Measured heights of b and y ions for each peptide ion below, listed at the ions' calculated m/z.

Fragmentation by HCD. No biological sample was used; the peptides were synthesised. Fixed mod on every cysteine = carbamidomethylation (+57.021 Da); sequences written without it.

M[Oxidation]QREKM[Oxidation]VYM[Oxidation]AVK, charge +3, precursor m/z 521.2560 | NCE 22
147.113 (48%) y1
246.181 (8%) y2
276.101 (5%) b2
345.174 (38%) b5^2
418.691 (19%) b6^2
437.214 (45%) y7^2
464.254 (8%) y4
468.225 (27%) b7^2
501.262 (23%) y8^2
549.757 (9%) b8^2
561.245 (12%) b4
623.275 (9%) b9^2
627.317 (27%) y5
643.833 (19%) y10^2
658.793 (46%) b10^2
689.340 (52%) b5
707.863 (9%) y11^2
708.328 (100%) b11^2
726.385 (29%) y6
873.421 (18%) y7

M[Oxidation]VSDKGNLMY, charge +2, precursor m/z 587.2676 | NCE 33
182.081 (95%) y1
247.111 (46%) b2
313.122 (41%) y2
334.143 (12%) b3
374.668 (16%) b7^2
431.210 (11%) b8^2
449.170 (10%) b4
540.249 (4%) y4
577.265 (9%) b5
634.286 (6%) b6
725.365 (6%) y6
748.329 (83%) b7
840.392 (6%) y7
861.413 (100%) b8
927.424 (50%) y8
992.454 (9%) b9
1026.492 (6%) y9

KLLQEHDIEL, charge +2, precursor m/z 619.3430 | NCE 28
132.102 (6%) y1
242.186 (5%) b2
261.145 (9%) y2
355.270 (4%) b3
374.229 (3%) y3
375.219 (3%) b6^2
432.732 (79%) b7^2
483.329 (2%) b4
489.274 (42%) b8^2
553.796 (100%) b9^2
612.372 (4%) b5
626.314 (6%) y5
749.430 (11%) b6
755.357 (4%) y6
864.457 (33%) b7
883.416 (4%) y7
977.541 (34%) b8
996.500 (17%) y8
1106.584 (8%) b9
1109.584 (11%) y9

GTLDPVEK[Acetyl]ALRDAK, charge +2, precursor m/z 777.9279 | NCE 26
147.113 (5%) y1
159.076 (5%) b2
218.150 (16%) y2
272.160 (2%) b3
333.177 (3%) y3
387.187 (9%) b4
489.278 (4%) y4
583.309 (1%) b6
584.838 (100%) y10^2
602.362 (4%) y5
642.351 (16%) y11^2
673.399 (5%) y6
698.893 (11%) y12^2
704.875 (2%) b13^2
712.351 (4%) b7
749.417 (4%) y13^2
843.505 (8%) y7
882.457 (2%) b8
972.547 (7%) y8
1071.616 (2%) y9
1168.668 (33%) y10
1222.679 (4%) b11
1283.695 (10%) y11
1337.706 (18%) b12
1408.743 (2%) b13

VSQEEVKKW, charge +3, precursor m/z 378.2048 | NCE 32
187.108 (14%) b2
205.097 (40%) y1
280.681 (11%) y4^2
333.192 (100%) y2
409.724 (5%) y6^2
461.287 (64%) y3
473.753 (3%) y7^2
517.269 (41%) y8^2
560.355 (27%) y4
573.251 (7%) b5
689.398 (29%) y5
818.441 (55%) y6

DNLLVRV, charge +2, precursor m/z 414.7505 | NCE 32
118.086 (2%) y1
230.077 (68%) b2
274.187 (40%) y2
343.161 (9%) b3
373.256 (100%) y3
486.340 (93%) y4
599.424 (50%) y5
713.467 (1%) y6

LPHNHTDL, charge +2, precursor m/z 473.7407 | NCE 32
132.102 (14%) y1
211.144 (16%) b2
247.129 (22%) y2
300.156 (7%) b5^2
348.177 (3%) y3
348.203 (4%) b3
350.680 (4%) b6^2
368.672 (50%) y6^2
408.193 (55%) b7^2
417.199 (100%) y7^2
462.246 (3%) b4
485.235 (17%) y4
599.278 (26%) y5
736.337 (36%) y6
815.379 (9%) b7
833.390 (25%) y7

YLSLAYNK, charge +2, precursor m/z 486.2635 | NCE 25
261.156 (5%) y2
277.155 (26%) b2
364.187 (4%) b3
424.219 (6%) y3
495.256 (11%) y4
608.340 (8%) y5
695.372 (100%) y6
808.456 (11%) y7

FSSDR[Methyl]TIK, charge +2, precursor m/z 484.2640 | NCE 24
147.113 (61%) y1
235.108 (39%) b2
260.197 (6%) y2
354.669 (5%) b6^2
361.245 (5%) y3
367.214 (31%) y6^2
410.730 (78%) y7^2
437.167 (17%) b4
531.361 (39%) y4
607.283 (5%) b5
646.388 (14%) y5
708.331 (22%) b6
733.420 (90%) y6
820.452 (72%) y7
821.415 (100%) b7

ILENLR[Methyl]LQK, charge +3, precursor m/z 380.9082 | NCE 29
147.113 (28%) y1
227.175 (10%) b2
275.171 (4%) y2
377.235 (2%) b6^2
388.255 (8%) y3
393.253 (28%) y6^2
457.775 (74%) y7^2
470.261 (2%) b4
514.317 (100%) y8^2
558.372 (16%) y4
671.456 (20%) y5
753.462 (9%) b6
785.499 (71%) y6
914.542 (31%) y7